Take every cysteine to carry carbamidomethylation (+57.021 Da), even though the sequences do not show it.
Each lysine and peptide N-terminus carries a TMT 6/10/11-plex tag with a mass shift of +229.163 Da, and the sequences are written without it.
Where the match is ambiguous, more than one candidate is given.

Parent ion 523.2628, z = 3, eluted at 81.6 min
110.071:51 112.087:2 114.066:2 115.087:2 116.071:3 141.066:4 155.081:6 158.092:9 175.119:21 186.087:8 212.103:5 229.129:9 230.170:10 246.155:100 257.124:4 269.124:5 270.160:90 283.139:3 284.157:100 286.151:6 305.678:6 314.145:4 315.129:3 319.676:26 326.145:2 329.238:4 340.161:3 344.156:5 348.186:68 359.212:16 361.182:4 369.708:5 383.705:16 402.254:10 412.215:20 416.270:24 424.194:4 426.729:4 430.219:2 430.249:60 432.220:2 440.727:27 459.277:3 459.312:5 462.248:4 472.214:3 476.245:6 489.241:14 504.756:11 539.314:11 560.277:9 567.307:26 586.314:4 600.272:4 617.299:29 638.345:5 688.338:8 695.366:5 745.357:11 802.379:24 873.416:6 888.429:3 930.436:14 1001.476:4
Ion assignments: y1 +R at 175.12, y2 +A at 246.16, y3 +D at 361.18, y4 +A at 432.22, y5 +G at 489.24, y6 +A at 560.28, y7 +G at 617.30, y8 +A at 688.34, y9 +G at 745.36, y10 +G at 802.38, y11 +A at 873.42, y12 +G at 930.44, y13 +A at 1001.48, b1 +E at 359.21, b2 +A at 430.25, b3 +H at 567.31, b3²⁺ at 284.16, b4 +A at 638.35, b4²⁺ at 319.68, b5 +G at 695.37, b5²⁺ at 348.19, b6²⁺ +A at 383.71, b7²⁺ +G at 412.22, b8²⁺ +G at 440.73, b9²⁺ +A at 476.25, b10²⁺ +G at 504.76, y1-NH3 at 158.09, y2-NH3 at 229.13, y3-NH3 at 344.16, y5-NH3 at 472.21, y7-NH3 at 600.27, a2 at 402.25, a3 at 539.31, internal GAG at 186.09, internal AGAG at 257.12, internal AGAD at 315.13, immonium H at 110.07, immonium R-NH3 at 112.09, cleaved tag at 230.17
Best match: EAHAGAGGAGAGADAR
Match confidence: firm
Formula: C60[13C]4H103N22[15N]O23; Explained intensity: 79%; From protein: Protein kinase domain-containing protein (CHLRE_10g434500v5, A0A2K3DA31); Protein positions: 1314-1329; Organism: Chlamydomonas reinhardtii; Measured neutral mass: 1566.767 Da

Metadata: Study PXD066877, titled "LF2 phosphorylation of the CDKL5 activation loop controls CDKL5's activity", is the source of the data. Sample: Chlamydomonas reinhardtii. Digestion protease: trypsin. MS2 fragmentation method: HCD.